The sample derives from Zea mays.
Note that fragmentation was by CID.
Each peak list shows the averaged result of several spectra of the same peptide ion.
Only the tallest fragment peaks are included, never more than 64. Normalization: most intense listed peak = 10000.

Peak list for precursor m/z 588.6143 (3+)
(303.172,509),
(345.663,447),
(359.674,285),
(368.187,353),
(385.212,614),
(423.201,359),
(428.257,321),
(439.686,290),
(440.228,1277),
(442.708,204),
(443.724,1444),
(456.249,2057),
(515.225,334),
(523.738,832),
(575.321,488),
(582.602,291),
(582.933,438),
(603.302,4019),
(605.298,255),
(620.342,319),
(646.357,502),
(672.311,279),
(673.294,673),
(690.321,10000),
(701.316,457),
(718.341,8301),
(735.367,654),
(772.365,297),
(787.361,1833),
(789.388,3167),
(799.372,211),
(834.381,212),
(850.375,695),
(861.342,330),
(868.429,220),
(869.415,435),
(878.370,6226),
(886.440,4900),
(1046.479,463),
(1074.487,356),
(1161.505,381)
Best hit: RVEAFDC(cam)PVSYHQR
Confidence in the match: 0.99
Not ruled out: none close
Modifications: carbamidomethylation on C7
Molecular formula: C76H114N24O23S
Calculated monoisotopic mass: 1762.8209 Da
Matched intensity: 84%
Annotated peaks: y2 (303.17); y5++ (345.66); b6++ (359.67); b3-NH3 (368.19); b3 (385.21); y3-NH3 (423.20); a4 (428.26); b7++ (439.69); y3 (440.23); y7++ (443.72); b4 (456.25); y8-NH3++ (515.23); y8++ (523.74); p-H2O+++ (582.60); p-NH3+++ (582.93); y5-H2O (672.31); y5-NH3 (673.29); y5 (690.32); b6-NH3 (701.32); b6 (718.34); y6-NH3 (772.37); y6 (789.39); a7 (850.38); b7-NH3 (861.34); y7-H2O (868.43); y7-NH3 (869.42); b7 (878.37); y7 (886.44); y8 (1046.48); b9 (1074.49); b10 (1161.51)